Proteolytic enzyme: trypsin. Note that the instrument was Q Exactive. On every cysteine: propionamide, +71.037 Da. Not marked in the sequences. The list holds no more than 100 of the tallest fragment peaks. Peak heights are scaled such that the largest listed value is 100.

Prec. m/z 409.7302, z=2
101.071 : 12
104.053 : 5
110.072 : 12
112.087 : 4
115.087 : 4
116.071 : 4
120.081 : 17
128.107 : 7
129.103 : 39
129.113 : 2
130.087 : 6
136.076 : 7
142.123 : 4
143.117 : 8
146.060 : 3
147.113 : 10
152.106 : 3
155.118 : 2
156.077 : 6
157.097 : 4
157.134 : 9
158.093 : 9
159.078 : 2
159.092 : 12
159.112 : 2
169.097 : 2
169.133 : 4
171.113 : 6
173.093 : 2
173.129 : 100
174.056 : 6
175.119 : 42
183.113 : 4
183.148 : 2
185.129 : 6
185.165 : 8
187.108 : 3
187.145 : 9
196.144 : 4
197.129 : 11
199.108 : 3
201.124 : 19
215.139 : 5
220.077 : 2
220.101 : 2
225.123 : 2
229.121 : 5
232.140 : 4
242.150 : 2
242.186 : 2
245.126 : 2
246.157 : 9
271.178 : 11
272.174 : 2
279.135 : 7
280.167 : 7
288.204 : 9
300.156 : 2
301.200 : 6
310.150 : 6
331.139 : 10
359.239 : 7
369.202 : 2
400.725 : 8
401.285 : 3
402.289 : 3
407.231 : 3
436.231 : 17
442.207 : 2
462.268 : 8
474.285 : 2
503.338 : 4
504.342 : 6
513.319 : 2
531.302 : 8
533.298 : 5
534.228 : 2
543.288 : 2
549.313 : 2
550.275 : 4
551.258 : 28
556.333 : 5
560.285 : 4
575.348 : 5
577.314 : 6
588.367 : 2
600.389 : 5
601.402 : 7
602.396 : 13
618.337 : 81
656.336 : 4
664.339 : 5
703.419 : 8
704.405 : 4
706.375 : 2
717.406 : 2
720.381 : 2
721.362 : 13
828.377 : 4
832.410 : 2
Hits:
1. TVSGWIR | 0.99
Mods: none
Molecular formula: C37H59N11O10
Bonds covered: 6 of 6
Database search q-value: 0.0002
Observed mass: 817.446 Da
Residues the ladder does not order: none
Explained peaks: 175.119 (y1) | 288.204 (y2) | 474.285 (y3) | 531.302 (y4) | 618.337 (y5) | 717.406 (y6) | 201.124 (b2) | 158.093 (y1-NH3) | 271.178 (y2-NH3) | 183.113 (b2-H2O) | 173.129 (a2) | 400.725 (precursor-H2O^2+) | 331.139 (internal SGW) | 112.087 (imm(R-NH3)) | 129.113 (imm(R)) | 159.092 (imm(W))